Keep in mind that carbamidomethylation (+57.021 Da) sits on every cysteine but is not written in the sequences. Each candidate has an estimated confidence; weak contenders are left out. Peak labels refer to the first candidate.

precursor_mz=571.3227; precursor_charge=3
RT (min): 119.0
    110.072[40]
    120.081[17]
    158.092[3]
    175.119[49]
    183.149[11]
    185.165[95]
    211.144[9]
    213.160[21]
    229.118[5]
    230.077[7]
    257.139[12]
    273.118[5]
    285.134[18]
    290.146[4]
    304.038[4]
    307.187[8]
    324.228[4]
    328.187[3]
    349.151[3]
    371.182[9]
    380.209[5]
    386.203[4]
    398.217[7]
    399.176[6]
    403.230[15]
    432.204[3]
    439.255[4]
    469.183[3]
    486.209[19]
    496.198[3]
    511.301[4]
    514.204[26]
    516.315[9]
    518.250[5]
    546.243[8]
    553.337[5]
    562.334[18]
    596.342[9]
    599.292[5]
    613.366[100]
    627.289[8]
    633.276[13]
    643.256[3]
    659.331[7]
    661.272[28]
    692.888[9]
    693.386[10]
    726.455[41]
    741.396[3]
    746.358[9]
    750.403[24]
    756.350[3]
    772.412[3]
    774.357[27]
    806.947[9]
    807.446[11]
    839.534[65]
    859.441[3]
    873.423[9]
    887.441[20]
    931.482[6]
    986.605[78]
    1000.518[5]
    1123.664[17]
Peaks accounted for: 110.07 [Imm-H], 120.08 [Imm-F], 158.09 [y1-NH3], 175.12 [y1], 183.15 [int IP-CO], 185.17 [a2], 211.14 [int IP], 213.16 [b2], 229.12 [int LD], 230.08 [int DGG], 257.14 [int FH-CO], 273.12 [y2-NH3], 285.13 [int FH], 290.15 [y2], 307.19 [y5++], 324.23 [int IIP], 328.19 [b3], 386.20 [y3-NH3], 398.22 [int HFI], 399.18 [int GGFH], 403.23 [y3], 432.20 [int FHF], 439.26 [int PIID], 511.30 [int HFII], 516.32 [y4], 562.33 [y9++], 596.34 [y5-NH3], 613.37 [y5], 692.89 [y12++], 693.39 [y12++ isotope], 726.46 [y6], 741.40 [y13-H2O++], 750.40 [y13++], 806.95 [y14++], 807.45 [y14++ isotope], 839.53 [y7], 873.42 [b8], 986.61 [y8], 1123.66 [y9]
Interpretation: VLDGGFHFIIPIIDR - very strong, 99%
Modified residues: none
Formula: C82H126N20O20
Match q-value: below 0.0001
Protein match: Mec-2 family protein (HCBAA847_1951, A0AAI8MPP6)
Protein's organism: Helicobacter cinaedi
Measured neutral mass: 1710.946 Da
Residues the ladder does not order: G4-F6

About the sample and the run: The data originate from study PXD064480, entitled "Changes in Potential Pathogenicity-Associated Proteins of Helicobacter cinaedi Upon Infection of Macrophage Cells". Organism: Helicobacter cinaedi CCUG 18818 = ATCC BAA-847. The sample: strain: ATCC BAA-847. Cleavage enzyme: trypsin. Run on Q Exactive HF.